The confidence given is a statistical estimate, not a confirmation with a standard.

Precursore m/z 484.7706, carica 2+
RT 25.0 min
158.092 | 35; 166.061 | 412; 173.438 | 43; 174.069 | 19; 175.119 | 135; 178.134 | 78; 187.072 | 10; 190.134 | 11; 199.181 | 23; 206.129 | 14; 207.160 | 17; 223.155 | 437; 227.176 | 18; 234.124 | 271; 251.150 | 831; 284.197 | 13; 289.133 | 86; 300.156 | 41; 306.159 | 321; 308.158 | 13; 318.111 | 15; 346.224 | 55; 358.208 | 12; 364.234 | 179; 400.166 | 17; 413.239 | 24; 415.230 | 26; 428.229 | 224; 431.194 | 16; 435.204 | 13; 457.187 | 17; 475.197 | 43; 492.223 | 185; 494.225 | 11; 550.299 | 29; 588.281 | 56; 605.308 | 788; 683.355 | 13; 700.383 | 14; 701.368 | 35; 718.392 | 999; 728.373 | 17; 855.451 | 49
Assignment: IHILGEMR (prob. 0.99)
PTMs: none; Formula: C42H73N13O11S; Theoretical neutral mass: 967.5273 Da; Precursor mass error: -0.7 ppm; Explained intensity: 82%; Backbone bonds with an ion: 7 of 7; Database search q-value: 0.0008; Protein: Polyribonucleotide nucleotidyltransferase (pnp, Q18BI4); Precursor neutral mass: 967.527 Da
Assigned peaks: y1 = 175.12 | y2 = 306.16 | y3 = 435.20 | y4 = 492.22 | y5 = 605.31 | y6 = 718.39 | y7 = 855.45 | y7++ = 428.23 | b2 = 251.15 | b3 = 364.23 | y1-NH3 = 158.09 | y2-NH3 = 289.13 | y4-NH3 = 475.20 | y5-NH3 = 588.28 | y6-H2O = 700.38 | y6-NH3 = 701.37 | b3-H2O = 346.22 | a2 = 223.16 | GE internal = 187.07 | IL-CO internal = 199.18 | IL internal = 227.18 | ILG internal = 284.20 | LGE internal = 300.16 | GEM internal = 318.11 | ILGE internal = 413.24 | LGEM internal = 431.19

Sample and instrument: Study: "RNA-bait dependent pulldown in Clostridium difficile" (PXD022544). The origin of the sample is Clostridioides difficile 630. Sample conditions: strain: 630; material: cell lysate; extract: RNA-bait pull-down eluate (streptavidin beads). Enzyme: trypsin. MS/MS on Orbitrap Fusion, fragmentation by HCD.